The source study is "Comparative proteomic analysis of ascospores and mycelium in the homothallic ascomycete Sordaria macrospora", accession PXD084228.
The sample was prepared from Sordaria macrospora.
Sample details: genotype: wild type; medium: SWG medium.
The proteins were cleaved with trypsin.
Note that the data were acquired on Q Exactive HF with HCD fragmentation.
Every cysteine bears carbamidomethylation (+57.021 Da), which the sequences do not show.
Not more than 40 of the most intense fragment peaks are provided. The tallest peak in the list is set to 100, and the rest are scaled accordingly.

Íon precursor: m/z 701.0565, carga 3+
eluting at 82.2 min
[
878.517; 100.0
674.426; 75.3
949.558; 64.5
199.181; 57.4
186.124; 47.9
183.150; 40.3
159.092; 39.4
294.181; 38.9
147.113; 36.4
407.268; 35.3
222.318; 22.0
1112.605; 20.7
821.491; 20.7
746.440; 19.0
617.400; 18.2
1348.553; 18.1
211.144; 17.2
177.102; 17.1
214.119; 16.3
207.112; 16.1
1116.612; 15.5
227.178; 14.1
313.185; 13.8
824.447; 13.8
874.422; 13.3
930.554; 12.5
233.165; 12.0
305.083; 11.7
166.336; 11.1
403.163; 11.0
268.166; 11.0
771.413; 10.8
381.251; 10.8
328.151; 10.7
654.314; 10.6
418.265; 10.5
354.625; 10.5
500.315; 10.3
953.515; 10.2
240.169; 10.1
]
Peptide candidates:
#1 LLTTEGVGAFYAGFGPILFK	90%
Mods: none | Elemental formula: C103H153N21O26 | Calculated mass: 2100.1296 Da | Precursor error: +8.6 ppm | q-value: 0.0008 | From protein: Mitochondrial phosphate carrier protein (SMACR_01187, A0A8S8ZVT5)
Marked peaks: 878.517 is y8; 674.426 is y6; 949.558 is y9; 199.181 is a2; 183.150 is int(PI-CO); 294.181 is y2; 147.113 is y1; 407.268 is y3; 1112.605 is y10; 821.491 is y7; 617.400 is y5; 211.144 is int(PI); 214.119 is int(GVG); 227.178 is b2; 824.447 is b9-H2O; 268.166 is int(GPI); 771.413 is b8; 381.251 is int(GPIL)